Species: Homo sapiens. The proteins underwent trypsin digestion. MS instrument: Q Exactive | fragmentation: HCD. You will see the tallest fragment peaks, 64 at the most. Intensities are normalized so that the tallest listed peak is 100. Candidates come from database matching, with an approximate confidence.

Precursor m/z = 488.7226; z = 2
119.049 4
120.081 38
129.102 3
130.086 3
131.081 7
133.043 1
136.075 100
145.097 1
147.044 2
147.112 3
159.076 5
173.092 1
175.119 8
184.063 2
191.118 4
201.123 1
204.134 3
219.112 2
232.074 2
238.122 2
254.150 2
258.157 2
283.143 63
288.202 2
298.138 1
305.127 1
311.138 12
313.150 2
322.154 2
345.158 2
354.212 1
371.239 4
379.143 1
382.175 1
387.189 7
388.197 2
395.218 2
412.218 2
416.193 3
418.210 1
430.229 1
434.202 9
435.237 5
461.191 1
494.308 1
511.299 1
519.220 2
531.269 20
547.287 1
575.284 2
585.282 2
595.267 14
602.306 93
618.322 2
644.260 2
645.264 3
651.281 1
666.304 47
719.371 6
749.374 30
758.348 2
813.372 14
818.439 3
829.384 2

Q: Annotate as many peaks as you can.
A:
175.119 → y1
322.154 → y2
435.237 → y3
595.267 → y4
298.138 → y4^2
666.304 → y5
813.372 → y6
311.138 → b2
382.175 → b3
258.157 → y2-CH4SO
305.127 → y2-NH3
371.239 → y3-CH4SO
418.210 → y3-NH3
531.269 → y4-CH4SO
602.306 → y5-CH4SO
749.374 → y6-CH4SO
283.143 → a2
191.118 → FA-CO internal
219.112 → FA internal
232.074 → AC(+57.02) internal
345.158 → AC(+57.02)L internal
379.143 → FAC(+57.02) internal
120.081 → imm(F)
133.043 → imm(C(cam))
136.075 → imm(Y)

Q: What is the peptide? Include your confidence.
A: YFAC(+57.02)LM(+15.99)R
Certainty: secure

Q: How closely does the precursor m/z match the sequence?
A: The m/z calculates to 488.7226, so the error is 0.0 ppm.

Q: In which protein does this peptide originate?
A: NADH dehydrogenase [ubiquinone] 1 beta subcomplex subunit 9 (NDUFB9, Q9Y6M9), residues 39 to 45.